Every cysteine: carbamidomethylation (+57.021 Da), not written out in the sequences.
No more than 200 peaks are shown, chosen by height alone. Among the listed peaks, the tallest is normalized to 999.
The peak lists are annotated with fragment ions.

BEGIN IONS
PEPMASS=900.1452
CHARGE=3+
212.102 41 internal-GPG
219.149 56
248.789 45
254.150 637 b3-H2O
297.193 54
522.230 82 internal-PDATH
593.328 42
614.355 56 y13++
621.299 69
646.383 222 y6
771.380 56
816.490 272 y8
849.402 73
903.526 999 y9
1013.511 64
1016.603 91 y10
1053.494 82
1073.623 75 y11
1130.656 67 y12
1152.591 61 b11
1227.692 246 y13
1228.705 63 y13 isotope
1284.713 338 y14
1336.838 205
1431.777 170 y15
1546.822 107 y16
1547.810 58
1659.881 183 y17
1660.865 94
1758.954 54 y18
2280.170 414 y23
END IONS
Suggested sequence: ATVFPDATHVLDFGPGGISGLGILTSR 0.99
Chemical formula: C122H192N32O37
Calculated mass: 2697.4126 Da
Precursor error: +0.4 ppm
Share of listed intensity explained: 82%
Cleavages seen: 13 of 26
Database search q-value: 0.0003
Observed mass: 2697.414 Da

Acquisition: Taxonomy: Verticillium dahliae JR2. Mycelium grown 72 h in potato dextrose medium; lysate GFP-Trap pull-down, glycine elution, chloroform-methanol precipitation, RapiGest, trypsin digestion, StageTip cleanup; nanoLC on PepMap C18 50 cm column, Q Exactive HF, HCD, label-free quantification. Sample details: strain: JR2; material: mycelium; medium: potato dextrose medium; time: 72 h growth; extract: GFP-Trap affinity pull-down. Peptides were produced with trypsin as the protease. For these measurements the instrument was Q Exactive HF. Multiply charged fragments may be listed at their singly charged m/z, since the data were charge-deconvoluted.